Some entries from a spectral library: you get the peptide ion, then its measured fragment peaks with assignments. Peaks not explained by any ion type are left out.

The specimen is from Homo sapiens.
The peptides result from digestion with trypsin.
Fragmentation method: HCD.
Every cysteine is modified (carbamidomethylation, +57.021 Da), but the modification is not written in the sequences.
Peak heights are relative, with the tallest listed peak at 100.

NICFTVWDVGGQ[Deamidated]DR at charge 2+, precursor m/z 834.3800
120.081	81	F immonium
133.042	39	C(cam) immonium
159.091	10	W immonium
173.128	22	int. TV-CO
175.118	46	y1
183.112	19	int. TV-H2O
200.139	100	a2
201.122	19	int. TV
228.134	36	b2
388.165	28	b3
533.231	30	y5
632.298	49	y6
747.327	11	y7
933.396	62	y8
1032.472	31	y9
1133.520	35	y10
1280.597	29	y11
1440.610	42	y12
Reliability: confident, 99%